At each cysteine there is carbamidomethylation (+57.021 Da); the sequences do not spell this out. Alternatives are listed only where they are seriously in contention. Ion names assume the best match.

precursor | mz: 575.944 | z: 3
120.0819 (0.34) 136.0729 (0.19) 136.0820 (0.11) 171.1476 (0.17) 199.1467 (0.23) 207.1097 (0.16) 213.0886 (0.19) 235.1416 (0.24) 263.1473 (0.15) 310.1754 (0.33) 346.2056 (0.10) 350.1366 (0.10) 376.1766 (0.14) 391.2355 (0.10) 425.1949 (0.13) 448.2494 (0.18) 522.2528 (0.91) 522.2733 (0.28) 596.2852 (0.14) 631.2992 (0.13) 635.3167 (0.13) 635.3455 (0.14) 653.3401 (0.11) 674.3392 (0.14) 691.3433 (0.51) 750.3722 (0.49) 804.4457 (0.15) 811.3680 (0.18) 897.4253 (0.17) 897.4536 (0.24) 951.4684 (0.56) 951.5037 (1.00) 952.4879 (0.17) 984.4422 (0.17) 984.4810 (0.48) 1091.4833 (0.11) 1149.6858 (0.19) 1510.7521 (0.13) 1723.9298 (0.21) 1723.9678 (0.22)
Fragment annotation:
310.1754 y2+ +YK
425.1949 y3+ +D
522.2528 y4+ +P
635.3455 y5+ +I
750.3722 y6+ +D
897.4253 y7+ +F
984.4810 y8+ +S
1091.4833 b9+
811.3680 b7-H2O+
235.1416 a2+
350.1366 int SFD
120.0819 imm(F)
136.0729 imm(Y)
Top candidate: YVTSYQSFDIPDYK
Confidence: 99%
Formula: C81H112N16O26
Theoretical neutral mass: 1724.7934 Da
Intensity explained: 39%
Backbone bonds with an ion: 7 of 13
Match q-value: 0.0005
Residues whose order the peaks leave open: Y1-Q6, Y13-K14

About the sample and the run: The sample material stems from Strongyloides stercoralis. The protease here was trypsin. MS instrument: TripleTOF 5600.